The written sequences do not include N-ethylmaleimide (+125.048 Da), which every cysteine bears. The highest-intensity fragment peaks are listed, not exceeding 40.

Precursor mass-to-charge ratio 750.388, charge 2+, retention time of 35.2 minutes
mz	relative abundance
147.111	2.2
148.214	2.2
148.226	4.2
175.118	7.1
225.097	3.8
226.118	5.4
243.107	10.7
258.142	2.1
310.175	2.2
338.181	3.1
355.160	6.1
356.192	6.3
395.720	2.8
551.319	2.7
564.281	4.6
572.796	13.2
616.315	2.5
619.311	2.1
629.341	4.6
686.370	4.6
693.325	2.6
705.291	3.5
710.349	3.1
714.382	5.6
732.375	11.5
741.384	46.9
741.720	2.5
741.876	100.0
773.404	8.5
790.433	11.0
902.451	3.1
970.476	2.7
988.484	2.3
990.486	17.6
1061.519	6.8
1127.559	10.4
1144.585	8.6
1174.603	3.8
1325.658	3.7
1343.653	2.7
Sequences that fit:
#1 QNLPQEPAYAGRR - 0.90
Mods: none | Elemental formula: C64H102N22O20 | Monoisotopic mass: 1498.7641 Da | Matched intensity: 77% | Neutral mass: 1498.761 Da | Peptide ends: one end was not made by the enzyme | Residues whose order the peaks leave open: P4-E6, P7-R12
Assignments: 175.118 -> y1; 225.097 -> b2-H2O; 226.118 -> internal-PQ; 243.107 -> b2; 338.181 -> b3-H2O; 355.160 -> internal-PQE; 356.192 -> b3; 395.720 -> y7^2+; 564.281 -> b5-NH3; 572.796 -> y10^2+; 629.341 -> y11^2+; 686.370 -> y12^2+; 693.325 -> b6-NH3; 710.349 -> b6; 741.384 -> parent-H2O^2+; 741.876 -> parent-NH3^2+; 773.404 -> y7-NH3; 790.433 -> y7; 902.451 -> y8-NH3; 1127.559 -> y10-NH3; 1144.585 -> y10; 1325.658 -> b12

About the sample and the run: The study covers Yarrowia lipolytica and Rhodotorula toruloides. Experimental condition: strain: IFO0880; material: cells; method: label-free data-dependent acquisition, Orbitrap Fusion Lumos. Peptides were produced with trypsin as the protease. The experiment used HCD for fragmentation.